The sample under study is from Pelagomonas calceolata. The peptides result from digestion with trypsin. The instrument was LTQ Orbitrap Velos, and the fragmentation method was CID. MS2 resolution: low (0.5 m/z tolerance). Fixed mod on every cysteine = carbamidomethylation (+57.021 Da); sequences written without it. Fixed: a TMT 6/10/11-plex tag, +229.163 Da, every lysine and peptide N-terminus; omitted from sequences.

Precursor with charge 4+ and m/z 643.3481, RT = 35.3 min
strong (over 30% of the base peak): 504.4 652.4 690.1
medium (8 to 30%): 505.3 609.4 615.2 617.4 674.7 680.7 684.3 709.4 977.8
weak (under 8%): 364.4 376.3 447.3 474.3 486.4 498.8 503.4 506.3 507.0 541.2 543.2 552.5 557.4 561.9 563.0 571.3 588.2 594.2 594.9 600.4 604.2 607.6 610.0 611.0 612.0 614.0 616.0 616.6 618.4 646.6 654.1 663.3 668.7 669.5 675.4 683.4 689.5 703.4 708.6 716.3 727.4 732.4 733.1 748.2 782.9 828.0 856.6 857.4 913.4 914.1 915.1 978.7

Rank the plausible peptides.
M[Oxidation]REIVHIQGGQCGNQIGAK (prob. 0.99)

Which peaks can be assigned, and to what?
- y1, 376.3
- y2, 447.3
- y3, 504.4
- y4, 617.4
- b11++, 748.2
- b14++, 913.4
- b14+++, 609.4
- b15++, 977.8
- b15+++, 652.4
- b16+++, 690.1
- y4 13C, 618.4